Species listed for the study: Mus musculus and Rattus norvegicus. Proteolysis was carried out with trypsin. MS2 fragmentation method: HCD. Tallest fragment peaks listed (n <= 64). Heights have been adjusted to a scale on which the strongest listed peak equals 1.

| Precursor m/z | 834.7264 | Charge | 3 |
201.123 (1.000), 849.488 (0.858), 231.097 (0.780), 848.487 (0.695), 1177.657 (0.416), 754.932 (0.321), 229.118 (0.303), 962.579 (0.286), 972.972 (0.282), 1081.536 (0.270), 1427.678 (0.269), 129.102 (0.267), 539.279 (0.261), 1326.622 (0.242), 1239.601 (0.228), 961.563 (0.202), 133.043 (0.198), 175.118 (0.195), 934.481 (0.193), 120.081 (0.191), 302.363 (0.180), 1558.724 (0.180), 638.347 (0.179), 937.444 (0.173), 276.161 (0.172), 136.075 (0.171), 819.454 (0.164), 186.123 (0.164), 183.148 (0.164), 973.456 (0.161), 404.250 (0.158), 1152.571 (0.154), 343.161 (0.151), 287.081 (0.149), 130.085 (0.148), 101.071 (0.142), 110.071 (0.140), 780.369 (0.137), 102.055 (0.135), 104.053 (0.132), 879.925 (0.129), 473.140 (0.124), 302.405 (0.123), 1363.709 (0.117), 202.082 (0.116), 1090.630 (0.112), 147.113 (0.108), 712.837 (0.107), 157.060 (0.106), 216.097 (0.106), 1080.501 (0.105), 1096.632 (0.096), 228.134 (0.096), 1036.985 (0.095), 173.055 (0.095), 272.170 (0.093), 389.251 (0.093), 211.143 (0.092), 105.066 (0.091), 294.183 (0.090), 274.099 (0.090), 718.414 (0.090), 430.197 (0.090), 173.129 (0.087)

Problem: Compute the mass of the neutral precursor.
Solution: Neutral mass = 3 × (m/z − 1.00728) = 2501.157 Da.

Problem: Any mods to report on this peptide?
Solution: None to report.

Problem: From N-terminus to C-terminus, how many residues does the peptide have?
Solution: It contains 23 residues.

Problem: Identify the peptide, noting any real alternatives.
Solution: {"DLNSQADSLMTSSAFDTSQVKEK": "99%"}

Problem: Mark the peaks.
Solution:
y1 147.113
y2 276.161
y3 404.250
y6 718.414
y7 819.454
y8 934.481
y9 1081.536
y10 1152.571
y11 1239.601
y12 1326.622
y13 1427.678
y14 1558.724
y16++ 879.925
y17++ 937.444
y18++ 972.972
y19++ 1036.985
y20++ 1080.501
b2 229.118
b3 343.161
b4 430.197
y1-H2O 129.102
y1-NH3 130.085
a2 201.123
internal ADS 274.099
imm(Q) 101.071
imm(E) 102.055
imm(M) 104.053
imm(F) 120.081

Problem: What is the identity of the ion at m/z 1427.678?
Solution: At m/z 1427.678: y13, corresponding to the last 13 residues (TSSAFDTSQVKEK), charge 1+.

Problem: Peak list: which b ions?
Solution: b2, b3 and b4.